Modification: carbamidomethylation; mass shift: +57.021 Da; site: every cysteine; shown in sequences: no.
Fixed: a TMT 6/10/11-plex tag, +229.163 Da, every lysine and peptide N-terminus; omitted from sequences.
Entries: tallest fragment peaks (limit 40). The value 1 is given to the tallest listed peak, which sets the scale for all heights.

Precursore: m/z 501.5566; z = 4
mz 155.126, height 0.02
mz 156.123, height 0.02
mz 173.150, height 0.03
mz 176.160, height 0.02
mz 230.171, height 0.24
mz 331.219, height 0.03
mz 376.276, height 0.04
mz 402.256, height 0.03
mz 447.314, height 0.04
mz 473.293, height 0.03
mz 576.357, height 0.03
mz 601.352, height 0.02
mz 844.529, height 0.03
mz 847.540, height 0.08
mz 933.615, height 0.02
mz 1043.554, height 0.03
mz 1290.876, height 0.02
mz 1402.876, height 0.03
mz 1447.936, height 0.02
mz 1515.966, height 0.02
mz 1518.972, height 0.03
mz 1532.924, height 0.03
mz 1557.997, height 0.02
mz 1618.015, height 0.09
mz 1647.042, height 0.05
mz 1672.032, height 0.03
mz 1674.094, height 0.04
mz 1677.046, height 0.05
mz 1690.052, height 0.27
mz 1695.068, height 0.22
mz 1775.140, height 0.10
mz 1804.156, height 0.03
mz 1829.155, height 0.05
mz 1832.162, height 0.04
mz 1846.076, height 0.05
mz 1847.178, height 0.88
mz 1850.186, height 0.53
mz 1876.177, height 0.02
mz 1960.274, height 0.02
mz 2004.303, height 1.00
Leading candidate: QVRPMSDKVAGK (60%)
Measured neutral mass: 2002.197 Da
Identified fragments: intact tag at 230.17; y1 at 376.28; b7 at 1043.55

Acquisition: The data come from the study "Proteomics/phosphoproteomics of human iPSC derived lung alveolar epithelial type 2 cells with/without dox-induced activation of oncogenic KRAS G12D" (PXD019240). Sampled organism(s): Homo sapiens. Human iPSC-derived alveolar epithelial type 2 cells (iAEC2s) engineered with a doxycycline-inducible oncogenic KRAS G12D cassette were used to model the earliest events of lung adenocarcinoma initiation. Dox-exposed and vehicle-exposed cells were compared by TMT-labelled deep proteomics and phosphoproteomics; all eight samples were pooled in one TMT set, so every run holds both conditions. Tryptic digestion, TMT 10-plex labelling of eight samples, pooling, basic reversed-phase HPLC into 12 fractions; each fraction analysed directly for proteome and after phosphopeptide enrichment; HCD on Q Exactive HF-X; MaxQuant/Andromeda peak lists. Conditions of this sample: strain: iPSC line with NKX2-1 GFP and SFTPC tdTomato reporters; material: iPSC-derived alveolar epithelial type 2 cells; genotype: doxycycline-inducible KRAS G12D in AAVS1; extract: whole proteome; tmt mix: doxycycline vs vehicle. Proteins were proteolysed with trypsin. Measurements were performed with Q Exactive HF-X as the instrument. Multiply charged fragments may be listed at their singly charged m/z, since the data were charge-deconvoluted.